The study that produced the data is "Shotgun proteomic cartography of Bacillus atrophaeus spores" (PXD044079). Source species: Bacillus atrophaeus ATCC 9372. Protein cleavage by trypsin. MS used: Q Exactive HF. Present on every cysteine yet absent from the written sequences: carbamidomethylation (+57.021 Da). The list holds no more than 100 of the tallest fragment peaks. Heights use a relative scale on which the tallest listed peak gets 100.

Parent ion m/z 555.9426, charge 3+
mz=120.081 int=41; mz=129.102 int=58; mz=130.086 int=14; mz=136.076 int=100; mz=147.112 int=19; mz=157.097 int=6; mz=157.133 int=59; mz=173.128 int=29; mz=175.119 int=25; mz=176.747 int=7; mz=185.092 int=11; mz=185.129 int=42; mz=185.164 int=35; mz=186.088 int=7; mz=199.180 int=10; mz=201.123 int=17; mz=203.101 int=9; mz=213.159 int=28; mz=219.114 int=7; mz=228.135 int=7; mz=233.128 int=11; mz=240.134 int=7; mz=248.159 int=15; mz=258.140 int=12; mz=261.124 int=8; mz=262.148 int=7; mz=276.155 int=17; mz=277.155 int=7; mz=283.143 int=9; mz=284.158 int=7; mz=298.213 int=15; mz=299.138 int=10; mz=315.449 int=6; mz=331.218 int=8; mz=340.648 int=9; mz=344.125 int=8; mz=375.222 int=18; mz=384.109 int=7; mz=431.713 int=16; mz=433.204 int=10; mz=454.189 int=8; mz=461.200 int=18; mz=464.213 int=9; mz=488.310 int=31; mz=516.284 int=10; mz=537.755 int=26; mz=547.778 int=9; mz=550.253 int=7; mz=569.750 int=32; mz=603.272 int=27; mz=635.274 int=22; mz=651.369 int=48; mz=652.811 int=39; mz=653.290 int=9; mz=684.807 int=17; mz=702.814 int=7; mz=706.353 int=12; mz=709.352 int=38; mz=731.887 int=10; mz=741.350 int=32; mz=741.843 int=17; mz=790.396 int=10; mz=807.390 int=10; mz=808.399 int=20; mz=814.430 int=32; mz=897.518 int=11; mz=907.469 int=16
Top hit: AILVMPDTM[+15.9949]SMERR, 45% / AILVMPDTMSM[+15.9949]ERR, 40%
Too few site-determining ions to place the modification firmly.
Organism: Bacillus atrophaeus; Measured neutral mass: 1664.806 Da
Ion assignments for the first candidate: {"175.119": "y(1)+", "331.218": "y(2)+", "569.750": "y(9)++", "635.274": "y(10)++", "684.807": "y(11)++", "741.350": "y(12)++", "185.129": "b(2)+", "298.213": "b(3)+", "537.755": "y(9)-CH4SO++", "603.272": "y(10)-CH4SO++", "652.811": "y(11)-CH4SO++", "709.352": "y(12)-CH4SO++", "157.133": "a(2)+"}